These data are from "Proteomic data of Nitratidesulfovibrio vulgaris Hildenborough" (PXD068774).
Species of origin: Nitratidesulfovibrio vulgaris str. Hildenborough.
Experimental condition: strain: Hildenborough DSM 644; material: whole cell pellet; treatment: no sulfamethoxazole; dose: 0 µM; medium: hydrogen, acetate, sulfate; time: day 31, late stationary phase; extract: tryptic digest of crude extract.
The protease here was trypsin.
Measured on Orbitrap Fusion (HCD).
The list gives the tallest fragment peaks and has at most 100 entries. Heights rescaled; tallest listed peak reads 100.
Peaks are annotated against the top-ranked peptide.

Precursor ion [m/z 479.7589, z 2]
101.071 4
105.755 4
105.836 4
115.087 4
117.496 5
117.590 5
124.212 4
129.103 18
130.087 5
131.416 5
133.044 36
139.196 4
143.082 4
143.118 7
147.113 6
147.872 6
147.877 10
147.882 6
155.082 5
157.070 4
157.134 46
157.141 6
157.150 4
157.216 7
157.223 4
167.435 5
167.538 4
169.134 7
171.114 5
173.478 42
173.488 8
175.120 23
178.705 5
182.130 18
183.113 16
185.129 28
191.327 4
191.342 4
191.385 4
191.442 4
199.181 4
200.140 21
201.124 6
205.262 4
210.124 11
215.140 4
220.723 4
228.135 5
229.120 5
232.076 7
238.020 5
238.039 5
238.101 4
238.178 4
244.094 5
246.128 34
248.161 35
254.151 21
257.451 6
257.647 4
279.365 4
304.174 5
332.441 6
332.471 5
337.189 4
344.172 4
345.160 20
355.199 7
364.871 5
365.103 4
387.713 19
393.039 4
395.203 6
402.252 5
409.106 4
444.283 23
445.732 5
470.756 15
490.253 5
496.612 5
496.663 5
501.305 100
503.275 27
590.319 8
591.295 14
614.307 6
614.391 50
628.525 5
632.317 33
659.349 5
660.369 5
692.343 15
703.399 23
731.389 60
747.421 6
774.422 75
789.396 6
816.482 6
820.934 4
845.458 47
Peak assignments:
| m/z | ion |
|---|---|
| 175.120 | y1 +R |
| 503.275 | y4 +AAW |
| 632.317 | y5 +E |
| 731.389 | y6 +V |
| 228.135 | b2 +QV |
| 344.172 | y2-NH3 |
| 614.307 | y5-H2O |
| 210.124 | b2-H2O |
| 101.071 | a1 |
| 200.140 | a2 |
| 470.756 | precursor-H2O^2 |
Interpretation: QVVEAAWR [0.95]
PTMs: none | Monoisotopic mass: 957.5032 Da | Precursor error: +0.0 ppm | Share of listed intensity explained: 17% | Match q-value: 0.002 | Source protein: UDP-glucose 4-epimerase (galE, Q72CC3) | Precursor neutral mass: 957.503 Da | Order not fixed by the main ion series: Q1-V2, A5-W7
Likely also present: LAC(cam)IGPVTK [z=2] - y1 147.113, b2 185.129, y2 248.161, b3 345.160, y4 444.283, y5 501.305, y6 614.391, y7 774.422, y8 845.458